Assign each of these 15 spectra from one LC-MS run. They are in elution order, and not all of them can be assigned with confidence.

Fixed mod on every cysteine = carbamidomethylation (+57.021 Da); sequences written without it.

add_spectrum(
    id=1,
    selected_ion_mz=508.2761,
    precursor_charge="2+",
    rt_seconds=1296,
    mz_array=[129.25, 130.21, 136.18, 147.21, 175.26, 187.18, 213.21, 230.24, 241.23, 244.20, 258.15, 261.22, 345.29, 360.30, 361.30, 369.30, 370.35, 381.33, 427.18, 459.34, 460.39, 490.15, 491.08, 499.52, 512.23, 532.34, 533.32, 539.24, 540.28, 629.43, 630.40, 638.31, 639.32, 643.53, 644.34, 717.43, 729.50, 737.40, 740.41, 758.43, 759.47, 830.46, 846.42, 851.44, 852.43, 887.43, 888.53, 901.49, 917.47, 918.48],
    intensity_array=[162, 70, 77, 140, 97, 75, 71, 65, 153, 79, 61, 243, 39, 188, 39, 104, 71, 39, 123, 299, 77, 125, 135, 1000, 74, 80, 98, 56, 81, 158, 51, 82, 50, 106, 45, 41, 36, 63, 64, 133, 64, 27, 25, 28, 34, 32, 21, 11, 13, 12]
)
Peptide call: QEEGIVVNK
Probability correct: 0.98
Bond coverage: 6 of 8
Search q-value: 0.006
Ions assigned: 499.52 -> prec-H2O 2+ | 459.34 -> y(4) | 261.22 -> y(2) | 360.30 -> y(3) | 629.43 -> y(6) | 241.23 -> b(2)-NH3 | 147.21 -> y(1) | 758.43 -> y(7) | 427.18 -> b(4)-NH3 | 369.30 -> b(3)-H2O | 638.31 -> b(6)-H2O | 540.28 -> b(5)-NH3 | 244.20 -> y(2)-NH3 | 460.39 -> y(4) M+1 | 759.47 -> y(7) M+1 | 740.41 -> y(7)-H2O | 737.40 -> b(7)-H2O | 258.15 -> b(2) | 539.24 -> b(5)-H2O | 630.40 -> y(6) M+1 | 361.30 -> y(3) M+1 | 852.43 -> b(8)-NH3 | 851.44 -> b(8)-H2O

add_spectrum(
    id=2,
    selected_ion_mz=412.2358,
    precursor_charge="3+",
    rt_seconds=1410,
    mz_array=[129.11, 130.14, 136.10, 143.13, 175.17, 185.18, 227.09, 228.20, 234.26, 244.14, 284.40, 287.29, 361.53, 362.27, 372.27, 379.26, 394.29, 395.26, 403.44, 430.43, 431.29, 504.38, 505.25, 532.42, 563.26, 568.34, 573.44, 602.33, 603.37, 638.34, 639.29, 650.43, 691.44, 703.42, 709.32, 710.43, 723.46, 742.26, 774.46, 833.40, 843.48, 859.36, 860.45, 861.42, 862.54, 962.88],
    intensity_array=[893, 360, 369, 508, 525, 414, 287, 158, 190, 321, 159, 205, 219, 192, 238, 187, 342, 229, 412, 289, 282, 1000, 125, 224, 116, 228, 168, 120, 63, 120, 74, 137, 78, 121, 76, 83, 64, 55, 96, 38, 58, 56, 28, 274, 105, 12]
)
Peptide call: unidentified

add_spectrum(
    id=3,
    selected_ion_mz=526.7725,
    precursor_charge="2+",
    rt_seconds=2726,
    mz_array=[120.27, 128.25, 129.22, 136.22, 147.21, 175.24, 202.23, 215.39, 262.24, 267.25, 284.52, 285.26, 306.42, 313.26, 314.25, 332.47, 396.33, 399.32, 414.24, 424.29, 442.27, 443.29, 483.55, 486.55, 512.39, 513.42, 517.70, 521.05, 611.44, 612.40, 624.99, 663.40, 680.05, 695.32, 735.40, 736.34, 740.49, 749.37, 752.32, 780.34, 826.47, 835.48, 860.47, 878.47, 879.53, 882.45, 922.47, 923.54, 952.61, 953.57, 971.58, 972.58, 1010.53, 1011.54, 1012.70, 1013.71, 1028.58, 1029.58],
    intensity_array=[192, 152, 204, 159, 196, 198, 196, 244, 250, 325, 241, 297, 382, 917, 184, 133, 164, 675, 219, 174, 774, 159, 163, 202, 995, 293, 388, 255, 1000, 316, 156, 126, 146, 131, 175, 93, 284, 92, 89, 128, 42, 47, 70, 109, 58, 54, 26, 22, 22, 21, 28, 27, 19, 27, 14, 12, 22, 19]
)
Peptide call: no peptide assigned

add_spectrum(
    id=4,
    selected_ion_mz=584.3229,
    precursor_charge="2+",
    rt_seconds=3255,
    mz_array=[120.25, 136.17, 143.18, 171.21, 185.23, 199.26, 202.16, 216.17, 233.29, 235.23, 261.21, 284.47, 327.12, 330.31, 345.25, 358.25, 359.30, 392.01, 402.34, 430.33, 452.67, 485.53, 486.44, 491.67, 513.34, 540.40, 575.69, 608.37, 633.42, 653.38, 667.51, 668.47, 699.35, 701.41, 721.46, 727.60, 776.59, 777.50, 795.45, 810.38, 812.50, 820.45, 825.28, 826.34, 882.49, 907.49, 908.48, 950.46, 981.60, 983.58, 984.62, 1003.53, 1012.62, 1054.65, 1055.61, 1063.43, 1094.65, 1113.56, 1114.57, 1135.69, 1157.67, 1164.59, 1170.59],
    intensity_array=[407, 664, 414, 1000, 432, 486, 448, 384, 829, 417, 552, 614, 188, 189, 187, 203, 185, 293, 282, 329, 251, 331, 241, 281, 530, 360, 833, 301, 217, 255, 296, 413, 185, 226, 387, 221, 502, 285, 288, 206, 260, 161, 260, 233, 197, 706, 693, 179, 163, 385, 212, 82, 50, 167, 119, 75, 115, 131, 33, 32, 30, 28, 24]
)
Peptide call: LFSVLYSNPK
Probability correct: 0.65
Ions assigned: 575.69 -> prec-H2O 2+ | 233.29 -> a(2) | 907.49 -> y(8) | 136.17 -> Imm-Y | 261.21 -> b(2) | 120.25 -> Imm-F | 721.46 -> y(6) | 608.37 -> y(5) | 810.38 -> b(7) | 358.25 -> y(3) | 330.31 -> b(3)-H2O | 1054.65 -> y(9) | 820.45 -> y(7) | 1055.61 -> y(9) M+1 | 1003.53 -> b(9)-H2O

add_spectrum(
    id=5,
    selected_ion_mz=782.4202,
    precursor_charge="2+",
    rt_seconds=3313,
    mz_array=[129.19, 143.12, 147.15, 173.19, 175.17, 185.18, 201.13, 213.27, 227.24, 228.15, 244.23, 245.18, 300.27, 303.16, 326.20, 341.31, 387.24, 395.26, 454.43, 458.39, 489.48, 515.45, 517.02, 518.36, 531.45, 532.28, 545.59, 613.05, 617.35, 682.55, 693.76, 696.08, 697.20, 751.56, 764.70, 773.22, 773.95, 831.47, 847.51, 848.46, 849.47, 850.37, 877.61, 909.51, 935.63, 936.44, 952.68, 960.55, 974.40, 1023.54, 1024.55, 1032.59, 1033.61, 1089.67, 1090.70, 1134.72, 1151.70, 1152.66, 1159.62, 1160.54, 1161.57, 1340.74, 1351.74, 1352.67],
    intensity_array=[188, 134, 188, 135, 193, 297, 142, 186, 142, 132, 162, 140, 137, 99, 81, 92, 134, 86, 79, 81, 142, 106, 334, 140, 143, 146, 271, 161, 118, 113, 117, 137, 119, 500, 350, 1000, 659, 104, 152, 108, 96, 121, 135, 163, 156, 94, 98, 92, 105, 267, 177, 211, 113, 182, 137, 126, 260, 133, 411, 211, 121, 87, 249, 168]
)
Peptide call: LVSLQNYEQTLQK
Probability correct: 0.85
Bond coverage: 8 of 12
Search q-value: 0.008
Ions assigned: 773.22 -> prec-H2O 2+ | 1159.62 -> b(10)-NH3 | 185.18 -> a(2) | 1023.54 -> y(8) | 1151.70 -> y(9) | 1351.74 -> y(11) | 1160.54 -> b(10)-NH3 M+1 | 129.19 -> y(1)-H2O | 147.15 -> y(1) | 213.27 -> b(2) | 1024.55 -> y(8) M+1 | 1352.67 -> y(11) M+1 | 909.51 -> y(7) | 489.48 -> y(4) | 300.27 -> b(3) | 1152.66 -> y(9) M+1 | 617.35 -> y(5) | 395.26 -> b(4)-H2O

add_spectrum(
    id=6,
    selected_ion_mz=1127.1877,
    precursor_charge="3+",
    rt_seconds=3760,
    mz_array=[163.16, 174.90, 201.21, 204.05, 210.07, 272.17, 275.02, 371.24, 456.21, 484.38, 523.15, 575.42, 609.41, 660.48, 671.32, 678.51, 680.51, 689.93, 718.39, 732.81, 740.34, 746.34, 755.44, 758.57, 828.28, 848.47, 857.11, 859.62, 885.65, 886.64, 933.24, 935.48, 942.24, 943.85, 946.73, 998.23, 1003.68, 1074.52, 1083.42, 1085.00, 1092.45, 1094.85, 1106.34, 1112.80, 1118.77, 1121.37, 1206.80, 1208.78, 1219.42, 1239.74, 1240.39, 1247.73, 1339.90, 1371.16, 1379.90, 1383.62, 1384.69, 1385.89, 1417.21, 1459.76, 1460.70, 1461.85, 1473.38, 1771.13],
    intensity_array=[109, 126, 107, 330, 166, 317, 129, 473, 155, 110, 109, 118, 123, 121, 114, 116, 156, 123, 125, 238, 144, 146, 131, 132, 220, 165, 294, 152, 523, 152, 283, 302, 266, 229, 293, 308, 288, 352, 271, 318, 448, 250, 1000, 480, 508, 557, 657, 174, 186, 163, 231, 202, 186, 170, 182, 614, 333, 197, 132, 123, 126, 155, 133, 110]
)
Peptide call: no reliable match

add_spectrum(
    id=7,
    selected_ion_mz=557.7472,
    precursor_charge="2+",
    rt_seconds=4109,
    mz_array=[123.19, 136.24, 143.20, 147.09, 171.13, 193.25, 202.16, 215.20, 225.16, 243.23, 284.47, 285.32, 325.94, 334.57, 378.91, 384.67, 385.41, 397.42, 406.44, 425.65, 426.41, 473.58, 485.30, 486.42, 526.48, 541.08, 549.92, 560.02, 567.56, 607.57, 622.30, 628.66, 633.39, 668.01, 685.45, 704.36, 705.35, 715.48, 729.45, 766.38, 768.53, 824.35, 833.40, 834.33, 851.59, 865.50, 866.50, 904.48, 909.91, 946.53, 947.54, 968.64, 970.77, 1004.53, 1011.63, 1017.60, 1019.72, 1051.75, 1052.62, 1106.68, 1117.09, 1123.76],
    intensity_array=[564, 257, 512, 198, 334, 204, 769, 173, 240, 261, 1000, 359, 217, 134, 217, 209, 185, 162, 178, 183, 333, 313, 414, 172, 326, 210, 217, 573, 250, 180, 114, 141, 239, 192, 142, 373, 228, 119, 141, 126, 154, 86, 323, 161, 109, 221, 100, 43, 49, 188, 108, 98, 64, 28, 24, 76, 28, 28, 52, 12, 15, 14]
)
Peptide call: not identified

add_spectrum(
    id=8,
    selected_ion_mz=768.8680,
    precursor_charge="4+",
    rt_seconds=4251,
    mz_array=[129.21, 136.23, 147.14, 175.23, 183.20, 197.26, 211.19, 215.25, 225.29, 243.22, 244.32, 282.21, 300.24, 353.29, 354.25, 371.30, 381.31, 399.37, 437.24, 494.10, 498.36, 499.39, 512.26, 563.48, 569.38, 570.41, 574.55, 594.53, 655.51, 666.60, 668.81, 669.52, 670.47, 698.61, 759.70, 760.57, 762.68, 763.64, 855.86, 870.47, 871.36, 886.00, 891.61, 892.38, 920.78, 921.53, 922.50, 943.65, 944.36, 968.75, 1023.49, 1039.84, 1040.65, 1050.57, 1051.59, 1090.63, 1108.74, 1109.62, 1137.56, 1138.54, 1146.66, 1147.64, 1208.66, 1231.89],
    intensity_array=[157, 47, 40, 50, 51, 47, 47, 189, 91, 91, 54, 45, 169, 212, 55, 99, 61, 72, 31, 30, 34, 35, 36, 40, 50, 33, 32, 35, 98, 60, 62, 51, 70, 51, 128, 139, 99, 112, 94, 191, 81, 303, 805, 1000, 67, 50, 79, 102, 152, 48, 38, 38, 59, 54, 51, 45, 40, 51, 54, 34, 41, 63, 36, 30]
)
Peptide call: KMGVFQSQSDMLWSFYNPQMLPFYK
Probability correct: 0.65
Ions assigned: 300.24 -> b(3)-NH3 | 129.21 -> y(1)-H2O | 243.22 -> b(2)-NH3 | 1040.65 -> y(16) 2+ | 1137.56 -> y(9) | 569.38 -> y(9) 2+ | 136.23 -> Imm-Y | 282.21 -> b(5) 2+ | 563.48 -> b(5) | 147.14 -> y(1) | 1023.49 -> y(8) | 1138.54 -> y(9) M+1

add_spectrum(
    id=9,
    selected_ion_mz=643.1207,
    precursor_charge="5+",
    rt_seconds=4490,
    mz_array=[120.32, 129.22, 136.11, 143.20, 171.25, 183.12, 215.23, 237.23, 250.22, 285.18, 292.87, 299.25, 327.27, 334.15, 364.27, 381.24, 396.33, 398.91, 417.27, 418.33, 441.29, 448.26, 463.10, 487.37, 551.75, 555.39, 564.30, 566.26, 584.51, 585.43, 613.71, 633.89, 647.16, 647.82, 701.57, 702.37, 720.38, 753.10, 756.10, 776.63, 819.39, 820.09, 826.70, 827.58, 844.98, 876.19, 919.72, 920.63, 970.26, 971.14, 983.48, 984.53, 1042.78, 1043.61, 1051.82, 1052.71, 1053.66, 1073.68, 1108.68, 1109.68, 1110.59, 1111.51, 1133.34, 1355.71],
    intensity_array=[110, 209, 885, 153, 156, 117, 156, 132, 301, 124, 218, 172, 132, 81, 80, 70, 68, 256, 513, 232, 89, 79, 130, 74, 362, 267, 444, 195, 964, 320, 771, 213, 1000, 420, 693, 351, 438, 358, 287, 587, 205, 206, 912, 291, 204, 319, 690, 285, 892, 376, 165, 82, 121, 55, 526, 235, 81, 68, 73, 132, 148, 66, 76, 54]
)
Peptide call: unassigned

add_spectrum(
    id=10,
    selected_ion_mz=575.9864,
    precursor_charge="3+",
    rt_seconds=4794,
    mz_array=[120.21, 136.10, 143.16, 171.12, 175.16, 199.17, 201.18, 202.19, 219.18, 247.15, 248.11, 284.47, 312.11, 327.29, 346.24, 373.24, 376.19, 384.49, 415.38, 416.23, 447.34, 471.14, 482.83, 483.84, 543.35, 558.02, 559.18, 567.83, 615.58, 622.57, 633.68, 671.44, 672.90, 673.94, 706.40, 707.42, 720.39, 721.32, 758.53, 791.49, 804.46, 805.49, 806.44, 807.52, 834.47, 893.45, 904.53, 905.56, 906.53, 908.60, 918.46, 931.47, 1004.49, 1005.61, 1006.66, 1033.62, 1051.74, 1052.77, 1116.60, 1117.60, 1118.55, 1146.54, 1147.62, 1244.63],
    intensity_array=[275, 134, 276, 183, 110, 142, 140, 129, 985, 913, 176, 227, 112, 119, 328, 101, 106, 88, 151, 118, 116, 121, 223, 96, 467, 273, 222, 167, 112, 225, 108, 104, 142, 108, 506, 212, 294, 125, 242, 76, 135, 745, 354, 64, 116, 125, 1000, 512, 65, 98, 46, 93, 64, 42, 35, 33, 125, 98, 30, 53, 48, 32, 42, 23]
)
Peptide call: none found

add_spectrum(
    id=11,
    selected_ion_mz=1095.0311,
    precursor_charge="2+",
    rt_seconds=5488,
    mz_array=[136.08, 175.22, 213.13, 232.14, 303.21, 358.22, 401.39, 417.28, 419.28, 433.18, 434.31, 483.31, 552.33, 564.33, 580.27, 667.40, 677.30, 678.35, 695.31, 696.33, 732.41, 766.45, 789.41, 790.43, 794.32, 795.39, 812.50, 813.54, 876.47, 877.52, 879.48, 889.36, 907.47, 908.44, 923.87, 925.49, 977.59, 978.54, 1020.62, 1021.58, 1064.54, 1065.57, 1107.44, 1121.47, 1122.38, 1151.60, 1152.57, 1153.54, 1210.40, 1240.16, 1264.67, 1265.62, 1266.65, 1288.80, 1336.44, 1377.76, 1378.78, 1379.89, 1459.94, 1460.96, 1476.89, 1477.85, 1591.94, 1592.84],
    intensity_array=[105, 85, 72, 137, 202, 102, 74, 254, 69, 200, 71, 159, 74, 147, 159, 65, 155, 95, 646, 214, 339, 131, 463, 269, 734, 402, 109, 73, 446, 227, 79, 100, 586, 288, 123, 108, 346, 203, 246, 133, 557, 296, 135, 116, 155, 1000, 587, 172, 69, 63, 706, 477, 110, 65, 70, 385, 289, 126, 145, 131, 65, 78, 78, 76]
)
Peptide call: GGYRDVM[Oxidation]KLADNFAAFNQR
Probability correct: 0.90
Bond coverage: 5 of 18
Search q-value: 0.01
Ions assigned: 1377.76 -> y(12)-NH3 | 1378.78 -> y(12)-NH3 M+1 | 417.28 -> y(3) or b(4)-NH3 | 303.21 -> y(2) | 564.33 -> y(4) | 1107.44 -> b(10) | 136.08 -> Imm-Y | 175.22 -> y(1) | 1336.44 -> b(12)

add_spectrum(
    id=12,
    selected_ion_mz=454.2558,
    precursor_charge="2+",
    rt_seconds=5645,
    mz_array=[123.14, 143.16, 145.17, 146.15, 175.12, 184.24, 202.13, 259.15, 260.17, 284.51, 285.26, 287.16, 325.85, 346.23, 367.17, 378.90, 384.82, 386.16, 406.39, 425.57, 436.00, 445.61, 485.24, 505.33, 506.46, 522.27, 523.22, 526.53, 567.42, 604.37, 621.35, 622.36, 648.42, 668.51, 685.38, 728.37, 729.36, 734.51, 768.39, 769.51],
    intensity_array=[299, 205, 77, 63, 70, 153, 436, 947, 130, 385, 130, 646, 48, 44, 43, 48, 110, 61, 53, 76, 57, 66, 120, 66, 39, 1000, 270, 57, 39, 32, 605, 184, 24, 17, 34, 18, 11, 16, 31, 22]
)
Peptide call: no confident match

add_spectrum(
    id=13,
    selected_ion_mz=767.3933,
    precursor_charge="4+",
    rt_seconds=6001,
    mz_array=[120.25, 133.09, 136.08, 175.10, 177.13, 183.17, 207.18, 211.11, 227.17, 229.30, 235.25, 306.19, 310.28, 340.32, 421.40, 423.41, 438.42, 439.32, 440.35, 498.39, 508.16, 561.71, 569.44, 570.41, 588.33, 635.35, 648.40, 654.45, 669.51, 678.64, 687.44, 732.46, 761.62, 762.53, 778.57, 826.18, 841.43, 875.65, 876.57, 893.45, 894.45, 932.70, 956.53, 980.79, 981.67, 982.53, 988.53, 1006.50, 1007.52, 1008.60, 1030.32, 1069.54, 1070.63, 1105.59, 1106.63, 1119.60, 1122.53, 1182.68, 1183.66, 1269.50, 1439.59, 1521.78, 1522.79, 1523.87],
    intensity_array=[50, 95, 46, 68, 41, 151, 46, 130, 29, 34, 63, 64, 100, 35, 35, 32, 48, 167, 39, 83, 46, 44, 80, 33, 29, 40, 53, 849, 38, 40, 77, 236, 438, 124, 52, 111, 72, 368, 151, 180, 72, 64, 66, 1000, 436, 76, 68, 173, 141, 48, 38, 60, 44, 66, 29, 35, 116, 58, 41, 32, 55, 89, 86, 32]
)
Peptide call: none found

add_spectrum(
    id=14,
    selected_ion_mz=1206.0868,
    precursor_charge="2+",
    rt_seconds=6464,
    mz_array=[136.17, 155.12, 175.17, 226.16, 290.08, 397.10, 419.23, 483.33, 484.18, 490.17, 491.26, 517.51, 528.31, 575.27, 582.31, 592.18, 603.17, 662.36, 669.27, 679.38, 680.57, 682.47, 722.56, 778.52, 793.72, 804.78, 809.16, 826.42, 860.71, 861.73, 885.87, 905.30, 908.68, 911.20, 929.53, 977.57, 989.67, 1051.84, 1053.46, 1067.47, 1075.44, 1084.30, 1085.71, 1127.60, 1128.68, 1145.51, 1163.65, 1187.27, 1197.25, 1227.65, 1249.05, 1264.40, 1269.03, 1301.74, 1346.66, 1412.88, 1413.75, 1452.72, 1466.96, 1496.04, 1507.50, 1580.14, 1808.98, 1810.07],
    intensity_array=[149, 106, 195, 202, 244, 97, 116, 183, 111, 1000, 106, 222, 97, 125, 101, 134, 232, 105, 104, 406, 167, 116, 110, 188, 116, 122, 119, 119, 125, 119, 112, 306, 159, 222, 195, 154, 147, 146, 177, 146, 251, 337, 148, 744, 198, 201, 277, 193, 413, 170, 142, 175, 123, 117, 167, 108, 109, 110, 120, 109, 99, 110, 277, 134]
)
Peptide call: CEEAIPLDAWVPADDVLPLCK
Probability correct: 0.65
Ions assigned: 490.17 -> b(4) | 1127.60 -> y(10) | 1197.25 -> prec-H2O 2+ | 905.30 -> y(16) 2+ | 1808.98 -> y(16) | 290.08 -> b(2) | 603.17 -> b(5) | 1128.68 -> y(10) M+1 | 1810.07 -> y(16) M+1 | 575.27 -> a(5) | 826.42 -> y(7)-H2O | 419.23 -> b(3) | 1452.72 -> b(13) | 1413.75 -> y(12) M+1 | 1412.88 -> y(12) | 491.26 -> b(4) M+1

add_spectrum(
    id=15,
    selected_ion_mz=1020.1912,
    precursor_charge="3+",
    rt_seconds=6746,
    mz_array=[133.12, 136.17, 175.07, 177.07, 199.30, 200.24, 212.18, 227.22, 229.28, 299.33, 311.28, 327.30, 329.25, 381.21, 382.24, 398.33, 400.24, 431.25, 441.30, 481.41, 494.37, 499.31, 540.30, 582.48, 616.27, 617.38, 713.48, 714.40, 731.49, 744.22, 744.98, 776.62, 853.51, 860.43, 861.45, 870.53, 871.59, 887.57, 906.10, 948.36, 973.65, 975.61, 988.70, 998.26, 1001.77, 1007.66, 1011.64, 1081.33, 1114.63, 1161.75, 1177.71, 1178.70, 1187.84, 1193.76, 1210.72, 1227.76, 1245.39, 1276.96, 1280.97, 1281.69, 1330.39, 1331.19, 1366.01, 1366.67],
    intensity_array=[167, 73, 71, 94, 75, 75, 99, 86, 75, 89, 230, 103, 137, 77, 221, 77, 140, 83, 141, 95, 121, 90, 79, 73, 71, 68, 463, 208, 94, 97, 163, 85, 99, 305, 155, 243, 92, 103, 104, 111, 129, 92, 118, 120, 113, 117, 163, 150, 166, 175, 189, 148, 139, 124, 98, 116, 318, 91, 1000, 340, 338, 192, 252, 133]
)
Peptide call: QVVALCQAPFLLDDPNVGM[Oxidation]LFPADAIAR as its M+1 isotope
Probability correct: 0.90
Bond coverage: 11 of 27
Ions assigned: 713.48 -> y(7) | 1330.39 -> y(24) 2+ | 860.43 -> y(8) | 870.53 -> b(8) | 714.40 -> y(7) M+1 | 1177.71 -> y(11) | 1114.63 -> b(10) | 861.45 -> y(8) M+1 | 1178.70 -> y(11) M+1 | 1366.67 -> y(25) 2+ | 973.65 -> y(9) | 494.37 -> b(5)-NH3 | 1227.76 -> b(11) | 327.30 -> b(3) | 853.51 -> b(8)-NH3 | 1210.72 -> b(11)-NH3 | 871.59 -> b(8) M+1 | 299.33 -> a(3) | 398.33 -> b(4) | 381.21 -> b(4)-NH3 | 229.28 -> y(2)-NH3 | 175.07 -> y(1) | 616.27 -> y(6)

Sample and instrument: The sample was taken from Arabidopsis thaliana. Affinity purification-mass spectrometry was used to identify proteins interacting with the Arabidopsis histone H3K4 methyltransferase SDG2 and the COMPASS-like subunit S2Lb. Immunoprecipitates from myc-SDG2 and S2Lb-GFP expressing seedlings were compared with wild-type seedling controls across biological replicates. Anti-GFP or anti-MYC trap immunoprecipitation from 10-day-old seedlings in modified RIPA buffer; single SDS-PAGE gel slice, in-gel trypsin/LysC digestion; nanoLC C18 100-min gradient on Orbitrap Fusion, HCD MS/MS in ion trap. Experimental condition: material: seedlings; time: 10 days old. The proteins had been digested by trypsin. MS used: Orbitrap Fusion. Expect fragment mass errors of up to 0.5 m/z.